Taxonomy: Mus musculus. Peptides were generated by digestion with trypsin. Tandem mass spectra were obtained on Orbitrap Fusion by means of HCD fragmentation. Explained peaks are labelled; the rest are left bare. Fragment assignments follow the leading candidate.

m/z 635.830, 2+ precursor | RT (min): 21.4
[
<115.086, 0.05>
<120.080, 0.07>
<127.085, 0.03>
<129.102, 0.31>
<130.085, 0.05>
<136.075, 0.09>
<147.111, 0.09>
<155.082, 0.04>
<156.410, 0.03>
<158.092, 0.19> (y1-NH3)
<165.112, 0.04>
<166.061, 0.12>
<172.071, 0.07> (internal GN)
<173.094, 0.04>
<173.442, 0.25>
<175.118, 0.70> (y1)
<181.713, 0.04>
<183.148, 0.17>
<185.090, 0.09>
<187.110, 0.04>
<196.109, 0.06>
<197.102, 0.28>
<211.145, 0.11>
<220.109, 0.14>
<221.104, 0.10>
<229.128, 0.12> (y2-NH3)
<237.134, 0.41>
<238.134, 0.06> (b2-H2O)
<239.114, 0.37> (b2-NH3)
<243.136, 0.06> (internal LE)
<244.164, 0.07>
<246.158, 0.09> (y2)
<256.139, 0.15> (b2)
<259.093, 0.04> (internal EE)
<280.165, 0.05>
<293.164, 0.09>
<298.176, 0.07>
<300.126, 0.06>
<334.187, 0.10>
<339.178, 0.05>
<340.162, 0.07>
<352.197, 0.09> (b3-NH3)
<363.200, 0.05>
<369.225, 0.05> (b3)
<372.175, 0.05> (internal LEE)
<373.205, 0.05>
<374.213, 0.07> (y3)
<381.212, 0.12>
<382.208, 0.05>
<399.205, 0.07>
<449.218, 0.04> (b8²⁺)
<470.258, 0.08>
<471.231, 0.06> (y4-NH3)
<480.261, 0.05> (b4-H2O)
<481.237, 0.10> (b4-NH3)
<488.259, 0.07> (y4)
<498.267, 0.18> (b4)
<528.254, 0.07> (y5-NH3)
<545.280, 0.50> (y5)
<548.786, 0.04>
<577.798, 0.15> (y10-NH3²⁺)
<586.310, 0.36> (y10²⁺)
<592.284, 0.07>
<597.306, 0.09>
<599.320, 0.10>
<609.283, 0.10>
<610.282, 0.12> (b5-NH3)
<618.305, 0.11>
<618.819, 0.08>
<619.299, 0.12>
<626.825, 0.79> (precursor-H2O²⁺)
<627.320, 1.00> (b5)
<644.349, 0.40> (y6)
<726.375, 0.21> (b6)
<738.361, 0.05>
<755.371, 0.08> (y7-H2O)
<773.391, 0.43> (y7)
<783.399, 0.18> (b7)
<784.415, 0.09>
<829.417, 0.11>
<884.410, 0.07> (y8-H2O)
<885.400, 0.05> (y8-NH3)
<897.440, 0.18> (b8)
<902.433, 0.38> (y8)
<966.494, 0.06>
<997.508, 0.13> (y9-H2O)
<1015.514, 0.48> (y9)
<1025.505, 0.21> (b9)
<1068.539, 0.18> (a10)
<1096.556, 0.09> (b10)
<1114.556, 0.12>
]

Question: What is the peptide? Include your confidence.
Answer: [Acetyl]-GRLEEVGNQAR
Reliability: high, 90%
Runners-up: none